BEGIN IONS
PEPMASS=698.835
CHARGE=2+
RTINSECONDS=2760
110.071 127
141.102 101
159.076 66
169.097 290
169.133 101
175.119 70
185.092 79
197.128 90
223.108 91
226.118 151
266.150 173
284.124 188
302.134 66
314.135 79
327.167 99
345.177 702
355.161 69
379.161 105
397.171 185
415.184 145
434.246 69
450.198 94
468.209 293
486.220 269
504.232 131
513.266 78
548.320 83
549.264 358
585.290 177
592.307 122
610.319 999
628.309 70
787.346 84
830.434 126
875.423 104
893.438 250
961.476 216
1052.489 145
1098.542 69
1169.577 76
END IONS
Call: ETTTAPADPPAPAGT
Estimated confidence: strong, 90%
Elemental formula: C59H93N15O24
Calculated mass: 1395.6518 Da
Explained intensity: 68%
Bond coverage: 4 of 14
Protein match: ATP-dependent Clp protease proteolytic subunit (Clpp, A6KQT9)
Position in protein: 319-333
Matched peaks:
345.177 → y4
513.266 → y6
610.319 → y7
893.438 → y10
504.232 → b5
787.346 → b8
1052.489 → b11
159.076 → y2-H2O
327.167 → y4-H2O
592.307 → y7-H2O
875.423 → y10-H2O
314.135 → b3-H2O
415.184 → b4-H2O
486.220 → b5-H2O
141.102 → internal AP-CO
169.097 → internal AP
226.118 → internal PAG
266.150 → internal PPA
284.124 → internal PAD
355.161 → internal APAD
549.264 → internal PADPPA

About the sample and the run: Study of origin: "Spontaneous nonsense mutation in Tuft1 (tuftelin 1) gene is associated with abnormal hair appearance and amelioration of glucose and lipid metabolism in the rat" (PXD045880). Source species: Rattus norvegicus. Sample conditions: strain: BXH6 recombinant inbred; material: liver; genotype: wild type. Proteolytic enzyme: trypsin. Peptides were fragmented with HCD and the spectra were recorded on Orbitrap Exploris 480.